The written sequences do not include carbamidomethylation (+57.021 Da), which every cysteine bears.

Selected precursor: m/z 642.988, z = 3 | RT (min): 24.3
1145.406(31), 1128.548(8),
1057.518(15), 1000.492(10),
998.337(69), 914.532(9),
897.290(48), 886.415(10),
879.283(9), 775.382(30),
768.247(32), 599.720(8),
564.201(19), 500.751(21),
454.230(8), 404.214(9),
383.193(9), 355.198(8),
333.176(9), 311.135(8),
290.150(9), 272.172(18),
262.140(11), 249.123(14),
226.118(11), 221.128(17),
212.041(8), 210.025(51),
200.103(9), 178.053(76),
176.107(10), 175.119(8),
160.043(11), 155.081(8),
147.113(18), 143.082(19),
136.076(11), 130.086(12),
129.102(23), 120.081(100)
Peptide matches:
- EGTLAQQAAGPQGEEALEK (90%)
PTMs: none
Calculated monoisotopic mass: 1925.9330 Da
Matched intensity: 20%
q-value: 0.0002
Organism: Homo sapiens
Labelled peaks: y(7) = 775.382; y(1)-H2O = 129.102; y(9)^2 = 500.751; y(1) = 147.113; y(10) = 1057.518; y(1)-NH3 = 130.086; y(8)-NH3 = 886.415; y(9) = 1000.492; b(4)-H2O = 383.193; y(11) = 1128.548; b(5)-H2O = 454.230

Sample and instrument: Derived from Homo sapiens. The sample: material: oocyte (single cell); time: metaphase II; treatment: in vitro maturation. The digestion used trypsin. Fragmentation was carried out by HCD, with Q Exactive HF as the instrument.